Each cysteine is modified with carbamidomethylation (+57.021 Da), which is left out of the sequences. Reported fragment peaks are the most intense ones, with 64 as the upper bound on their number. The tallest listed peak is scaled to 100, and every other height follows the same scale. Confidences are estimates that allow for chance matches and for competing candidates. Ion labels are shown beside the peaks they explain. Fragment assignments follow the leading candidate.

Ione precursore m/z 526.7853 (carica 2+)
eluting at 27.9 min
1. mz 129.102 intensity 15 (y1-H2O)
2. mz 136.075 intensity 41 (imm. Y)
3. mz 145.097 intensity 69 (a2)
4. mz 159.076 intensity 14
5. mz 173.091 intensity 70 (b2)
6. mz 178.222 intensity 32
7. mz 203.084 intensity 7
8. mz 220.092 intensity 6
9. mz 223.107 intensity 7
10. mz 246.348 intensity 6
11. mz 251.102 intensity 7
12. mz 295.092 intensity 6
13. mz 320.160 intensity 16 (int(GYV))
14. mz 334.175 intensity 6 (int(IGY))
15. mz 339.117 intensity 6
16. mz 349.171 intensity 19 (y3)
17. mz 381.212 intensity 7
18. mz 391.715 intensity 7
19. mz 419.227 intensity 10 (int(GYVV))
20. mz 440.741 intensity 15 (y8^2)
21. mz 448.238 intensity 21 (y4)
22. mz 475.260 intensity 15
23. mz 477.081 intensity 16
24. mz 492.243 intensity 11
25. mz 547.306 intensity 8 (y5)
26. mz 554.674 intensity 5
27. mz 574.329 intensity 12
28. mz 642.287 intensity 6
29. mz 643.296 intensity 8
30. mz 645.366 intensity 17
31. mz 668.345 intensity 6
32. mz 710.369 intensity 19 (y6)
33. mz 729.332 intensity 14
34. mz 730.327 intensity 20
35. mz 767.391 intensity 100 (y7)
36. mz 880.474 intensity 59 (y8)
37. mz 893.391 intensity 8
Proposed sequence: TAIGYVVSDK (prob. 99%)
Molecular formula: C47H77N11O16 | Error: +1.0 ppm | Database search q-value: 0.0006 | Precursor neutral mass: 1051.556 Da | Residues whose order the peaks leave open: T1-A2, S8-K10

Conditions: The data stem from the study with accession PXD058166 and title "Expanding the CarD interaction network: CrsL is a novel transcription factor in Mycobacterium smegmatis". The origin of the sample is Mycolicibacterium smegmatis. Sample details: material: cells; genotype: CarD-FLAG; treatment: anhydrotetracycline induction; dose: 1 ng/mL anhydrotetracycline; time: exponential phase (6 h); medium: Middlebrook 7H9 with 0.2% glycerol and 0.05% Tween 80; extract: anti-FLAG immunoprecipitation eluate. Proteins were subjected to digestion with trypsin. Run on Orbitrap Fusion Lumos, fragmented with HCD.